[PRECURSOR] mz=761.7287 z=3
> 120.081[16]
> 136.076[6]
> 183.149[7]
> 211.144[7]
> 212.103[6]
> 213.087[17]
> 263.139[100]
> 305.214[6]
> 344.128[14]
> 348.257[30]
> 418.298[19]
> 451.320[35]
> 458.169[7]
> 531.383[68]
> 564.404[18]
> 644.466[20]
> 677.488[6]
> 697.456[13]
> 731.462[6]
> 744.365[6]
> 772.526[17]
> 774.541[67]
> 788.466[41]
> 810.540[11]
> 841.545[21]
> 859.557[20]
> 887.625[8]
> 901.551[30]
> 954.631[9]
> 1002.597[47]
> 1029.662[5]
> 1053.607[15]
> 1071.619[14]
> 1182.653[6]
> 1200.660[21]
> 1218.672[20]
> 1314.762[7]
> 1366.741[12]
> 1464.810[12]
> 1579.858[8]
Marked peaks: y2+ at 263.139, b2+ at 531.383, b6+ at 1002.597, b4+ at 788.466, b5+ at 901.551, b8-H2O+ at 1200.660, b8+ at 1218.672, b1+ at 418.298, int(PD) at 213.087, imm. F at 120.081, b7-H2O+ at 1071.619, int(PDM) at 344.128, b10+ at 1464.810, int(LP-CO) at 183.149, int(LP) at 211.144, int(NPDM) at 458.169, int(NP) at 212.103, whole tag at 305.214
Proposed peptide: [TMTpro]-ILPC[Carbamidomethyl]LTSEFVNPDMVPF
Confidence: almost certain
PTMs: a TMTpro tag on the N-terminus and carbamidomethylation on C4 | Formula: C99[13C]7H164N20[15N]2O29S2 | Bond coverage: 8 of 16 | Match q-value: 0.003 | Measured neutral mass: 2282.164 Da | Cleavage: one end was not made by the enzyme | Order not shown by the fragments: P3-C4, S7-E8, F9-V10, N11-V15, P16-F17

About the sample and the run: The sample was sourced from Rattus norvegicus. The proteins had been digested by trypsin. MS/MS acquired on Q Exactive HF.